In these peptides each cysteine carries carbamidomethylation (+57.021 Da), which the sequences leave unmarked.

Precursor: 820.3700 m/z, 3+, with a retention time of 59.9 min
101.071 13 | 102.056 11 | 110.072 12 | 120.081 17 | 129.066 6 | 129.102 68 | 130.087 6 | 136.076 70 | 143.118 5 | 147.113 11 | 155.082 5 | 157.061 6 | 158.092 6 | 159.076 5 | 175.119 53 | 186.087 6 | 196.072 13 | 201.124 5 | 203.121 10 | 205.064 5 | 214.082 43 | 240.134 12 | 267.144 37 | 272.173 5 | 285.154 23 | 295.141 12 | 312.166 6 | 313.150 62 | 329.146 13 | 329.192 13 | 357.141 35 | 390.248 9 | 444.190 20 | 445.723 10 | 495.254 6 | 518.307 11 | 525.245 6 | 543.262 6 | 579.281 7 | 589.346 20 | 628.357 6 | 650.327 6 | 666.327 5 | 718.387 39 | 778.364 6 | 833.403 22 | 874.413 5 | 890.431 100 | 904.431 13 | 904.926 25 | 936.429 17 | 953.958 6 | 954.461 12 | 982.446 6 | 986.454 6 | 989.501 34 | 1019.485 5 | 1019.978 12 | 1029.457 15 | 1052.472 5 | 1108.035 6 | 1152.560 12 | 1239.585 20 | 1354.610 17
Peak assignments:
- y1, 175.119
- y3, 390.248
- y4, 518.307
- y5, 589.346
- y6, 718.387
- y7, 833.403
- y8, 890.431
- y8++, 445.723
- y9, 989.501
- y9++, 495.254
- y10, 1152.560
- y13++, 778.364
- y16++, 936.429
- b2, 186.087
- b3, 285.154
- b3-H2O, 267.144
- a1, 101.071
- a2, 158.092
- int EAQ, 329.146
- Imm-E, 102.056
- Imm-Y, 136.076
Matches: {"QGVM[+15.9949]VGMGQKDCYVGDEAQSKR": "likely", "QGVMVGM[+15.9949]GQKDCYVGDEAQSKR": "long shot"}
Localization is not certain.
Protein match: Beta-actin-like protein 2 (ACTBL2, Q562R1)
Position in protein: 42-63
Species: Homo sapiens
Measured neutral mass: 2458.088 Da

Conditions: This sample is of Homo sapiens origin. Experimental condition: strain: HUVEC (primary human umbilical vein endothelial cells); material: endothelial cells; treatment: interleukin 1-beta; extract: nuclear protein fraction; method: label-free DDA, Q Exactive. Fragmentation by HCD.